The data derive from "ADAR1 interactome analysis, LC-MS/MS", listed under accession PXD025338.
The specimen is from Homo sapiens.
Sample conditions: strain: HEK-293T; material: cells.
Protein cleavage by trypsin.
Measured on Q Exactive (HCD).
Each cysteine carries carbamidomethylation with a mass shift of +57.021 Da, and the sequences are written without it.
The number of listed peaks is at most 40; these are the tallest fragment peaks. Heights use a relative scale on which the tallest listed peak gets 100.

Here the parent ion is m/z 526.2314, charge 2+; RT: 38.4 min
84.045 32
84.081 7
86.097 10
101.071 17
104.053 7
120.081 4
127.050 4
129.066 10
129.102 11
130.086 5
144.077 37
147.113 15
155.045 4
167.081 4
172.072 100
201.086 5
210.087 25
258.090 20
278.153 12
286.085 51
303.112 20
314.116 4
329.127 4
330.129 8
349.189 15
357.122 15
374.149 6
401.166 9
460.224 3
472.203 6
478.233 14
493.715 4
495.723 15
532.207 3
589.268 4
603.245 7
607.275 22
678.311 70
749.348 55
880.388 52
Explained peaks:
y1	147.113
y2	278.153
y3	349.189
y4	478.233
y5	607.275
y6	678.311
y7	749.348
y8	880.388
b1	172.072
b2	303.112
b3	374.149
y1-H2O	129.102
y1-NH3	130.086
y4-H2O	460.224
y5-H2O	589.268
b2-NH3	286.085
b3-NH3	357.122
a1	144.077
int. AE	201.086
int. AEE	330.129
int. AAEE	401.166
imm E-H2O	84.045
imm K-NH3	84.081
imm Q	101.071
imm M	104.053
Peptide candidates:
1) (+43.01)-QMAAEEAMK | 80%